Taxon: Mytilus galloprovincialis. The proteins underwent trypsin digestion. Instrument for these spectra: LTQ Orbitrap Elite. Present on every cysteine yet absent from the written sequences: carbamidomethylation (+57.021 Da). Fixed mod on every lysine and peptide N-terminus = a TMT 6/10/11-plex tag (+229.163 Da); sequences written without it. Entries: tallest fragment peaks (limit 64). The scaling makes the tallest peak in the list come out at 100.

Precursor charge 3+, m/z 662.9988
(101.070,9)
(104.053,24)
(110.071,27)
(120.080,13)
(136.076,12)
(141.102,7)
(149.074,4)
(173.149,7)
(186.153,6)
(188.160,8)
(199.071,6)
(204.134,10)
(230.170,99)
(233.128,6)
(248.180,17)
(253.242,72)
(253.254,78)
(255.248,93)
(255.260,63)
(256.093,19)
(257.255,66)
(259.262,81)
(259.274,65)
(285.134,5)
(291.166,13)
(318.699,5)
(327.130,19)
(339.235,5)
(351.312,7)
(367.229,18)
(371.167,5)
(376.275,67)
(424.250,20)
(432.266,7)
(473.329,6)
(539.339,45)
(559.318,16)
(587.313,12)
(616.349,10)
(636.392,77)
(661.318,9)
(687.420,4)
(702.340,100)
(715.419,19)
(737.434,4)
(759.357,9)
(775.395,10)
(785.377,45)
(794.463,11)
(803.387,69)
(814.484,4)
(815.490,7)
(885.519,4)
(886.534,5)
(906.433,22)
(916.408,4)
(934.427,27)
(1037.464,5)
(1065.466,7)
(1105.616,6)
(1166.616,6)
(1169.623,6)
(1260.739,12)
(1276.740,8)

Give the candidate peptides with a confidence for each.
HGYN(deam)TMMQGTPYK [99%]

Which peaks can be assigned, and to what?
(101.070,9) imm Q
(104.053,24) imm M
(110.071,27) imm H
(120.080,13) unassigned
(136.076,12) imm Y
(141.102,7) unassigned
(149.074,4) unassigned
(173.149,7) unassigned
(186.153,6) unassigned
(188.160,8) unassigned
(199.071,6) unassigned
(204.134,10) unassigned
(230.170,99) intact tag
(233.128,6) unassigned
(248.180,17) unassigned
(253.242,72) unassigned
(253.254,78) unassigned
(255.248,93) unassigned
(255.260,63) unassigned
(256.093,19) unassigned
(257.255,66) unassigned
(259.262,81) unassigned
(259.274,65) unassigned
(285.134,5) unassigned
(291.166,13) unassigned
(318.699,5) y3^2
(327.130,19) unassigned
(339.235,5) a1
(351.312,7) unassigned
(367.229,18) b1
(371.167,5) unassigned
(376.275,67) y1
(424.250,20) b2
(432.266,7) unassigned
(473.329,6) unassigned
(539.339,45) y2
(559.318,16) a3
(587.313,12) b3
(616.349,10) unassigned
(636.392,77) y3
(661.318,9) unassigned
(687.420,4) unassigned
(702.340,100) b4
(715.419,19) unassigned
(737.434,4) y4
(759.357,9) unassigned
(775.395,10) a5
(785.377,45) b5-H2O
(794.463,11) y5
(803.387,69) b5
(814.484,4) unassigned
(815.490,7) unassigned
(885.519,4) unassigned
(886.534,5) unassigned
(906.433,22) a6
(916.408,4) unassigned
(934.427,27) b6
(1037.464,5) unassigned
(1065.466,7) b7
(1105.616,6) unassigned
(1166.616,6) unassigned
(1169.623,6) unassigned
(1260.739,12) unassigned
(1276.740,8) unassigned

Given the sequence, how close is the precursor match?
The calculated m/z is 662.9988, so the error is 0.0 ppm.